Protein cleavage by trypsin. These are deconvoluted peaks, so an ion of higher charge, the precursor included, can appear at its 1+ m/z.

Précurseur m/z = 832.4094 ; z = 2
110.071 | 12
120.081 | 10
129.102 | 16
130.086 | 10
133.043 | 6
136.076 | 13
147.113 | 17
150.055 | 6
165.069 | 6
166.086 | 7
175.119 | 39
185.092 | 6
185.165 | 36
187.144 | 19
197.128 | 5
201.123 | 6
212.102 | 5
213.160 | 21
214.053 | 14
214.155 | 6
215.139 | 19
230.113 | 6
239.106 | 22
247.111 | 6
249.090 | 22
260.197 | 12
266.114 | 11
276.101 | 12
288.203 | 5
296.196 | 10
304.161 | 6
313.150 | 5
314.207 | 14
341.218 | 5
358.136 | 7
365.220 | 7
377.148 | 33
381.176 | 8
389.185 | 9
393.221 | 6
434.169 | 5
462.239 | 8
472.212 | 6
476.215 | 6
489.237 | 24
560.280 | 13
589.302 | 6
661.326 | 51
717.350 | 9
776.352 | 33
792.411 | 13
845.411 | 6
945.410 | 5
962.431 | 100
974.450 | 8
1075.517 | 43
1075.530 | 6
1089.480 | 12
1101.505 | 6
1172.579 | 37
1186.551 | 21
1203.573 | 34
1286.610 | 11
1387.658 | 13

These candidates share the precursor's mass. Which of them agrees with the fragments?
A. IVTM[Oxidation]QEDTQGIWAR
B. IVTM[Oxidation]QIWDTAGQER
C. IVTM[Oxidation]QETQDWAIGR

Choice B, IVTM[Oxidation]QIWDTAGQER. Matched b and y ions by option: 6 for A, 12 for B and 7 for C.

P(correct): 0.99
Assignments: 175.119 y1, 304.161 y2, 489.237 y4, 560.280 y5, 661.326 y6, 776.352 y7, 962.431 y8, 1075.517 y9, 1203.573 y10, 213.160 b2, 314.207 b3, 589.302 b5, 472.212 y4-NH3, 945.410 y8-NH3, 1186.551 y10-NH3, 1286.610 y11-CH4SO, 1387.658 y12-CH4SO, 296.196 b3-H2O, 185.165 a2, 201.123 int. VT, 212.102 int. TAG-H2O, 230.113 int. TAG, 249.090 int. TM[Oxidation], 276.101 int. M[Oxidation]Q, 377.148 int. TM[Oxidation]Q, 389.185 int. M[Oxidation]QI, 476.215 int. VTM[Oxidation]Q